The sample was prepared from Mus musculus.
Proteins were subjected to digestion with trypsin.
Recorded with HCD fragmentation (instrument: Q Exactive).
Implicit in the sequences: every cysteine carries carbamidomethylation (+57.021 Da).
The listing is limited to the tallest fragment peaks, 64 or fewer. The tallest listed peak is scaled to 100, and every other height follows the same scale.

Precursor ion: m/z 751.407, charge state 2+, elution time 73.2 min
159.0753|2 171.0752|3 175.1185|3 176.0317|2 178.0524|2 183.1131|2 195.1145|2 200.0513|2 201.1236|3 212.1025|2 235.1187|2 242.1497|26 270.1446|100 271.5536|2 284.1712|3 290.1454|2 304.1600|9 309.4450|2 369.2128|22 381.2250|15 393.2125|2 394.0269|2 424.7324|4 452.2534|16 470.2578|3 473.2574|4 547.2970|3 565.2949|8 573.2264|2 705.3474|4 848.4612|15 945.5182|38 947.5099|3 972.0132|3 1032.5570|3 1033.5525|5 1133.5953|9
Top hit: (+27.99)-AAVVTSPPPTTAPHK (90%)
Chemical formula: C67H108N18O21
Bonds covered: 10 of 14
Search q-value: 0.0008
Source protein: Alpha-adducin (Add1, Q9QYC0)
Protein positions: 7-21
Protein's organism: Mus musculus
Measured neutral mass: 1500.799 Da
Order not fixed by the main ion series: A1-A2, H14-K15
Labelled peaks: 284.17 is y2+, 381.23 is y3+, 452.25 is y4+, 424.73 is y8++, 945.52 is y9+, 473.26 is y9++, 1032.56 is y10+, 1133.60 is y11+, 171.08 is b2+, 270.14 is b3+, 369.21 is b4+, 470.26 is b5+, 848.46 is b9+, 242.15 is a3+, 183.11 is internal-VT-H2O, 195.11 is internal-PP, 201.12 is internal-VT, 235.12 is internal-PH, 393.21 is internal-PPPT, 565.29 is internal-PPPTTA